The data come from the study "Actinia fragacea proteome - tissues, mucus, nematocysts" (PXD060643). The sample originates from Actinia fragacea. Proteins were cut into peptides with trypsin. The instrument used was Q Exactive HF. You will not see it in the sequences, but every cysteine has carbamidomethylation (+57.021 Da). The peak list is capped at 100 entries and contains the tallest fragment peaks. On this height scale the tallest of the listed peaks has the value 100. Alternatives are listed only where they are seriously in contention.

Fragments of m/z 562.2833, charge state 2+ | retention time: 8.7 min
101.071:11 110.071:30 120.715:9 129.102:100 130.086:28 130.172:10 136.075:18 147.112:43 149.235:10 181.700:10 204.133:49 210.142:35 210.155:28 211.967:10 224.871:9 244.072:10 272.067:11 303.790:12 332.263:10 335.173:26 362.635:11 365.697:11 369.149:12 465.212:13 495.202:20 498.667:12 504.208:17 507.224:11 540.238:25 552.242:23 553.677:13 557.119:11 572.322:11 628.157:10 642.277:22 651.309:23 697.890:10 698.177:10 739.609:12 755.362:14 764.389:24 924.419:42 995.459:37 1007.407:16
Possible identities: {"KACLVSCSAK": "99%"}
Chemical formula: C45H82N14O15S2 | Calculated monoisotopic mass: 1122.5526 Da | Error: -0.4 ppm | Cleavages seen: 7 of 9 | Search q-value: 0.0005 | Residues whose order the peaks leave open: C7-A9
Matched peaks: 129.10 [y1-H2O], 147.11 [y1], 924.42 [y8], 995.46 [y9], 130.09 [y1-NH3], 764.39 [y7], 552.24 [y5], 651.31 [y6], 465.21 [y4], 572.32 [b5]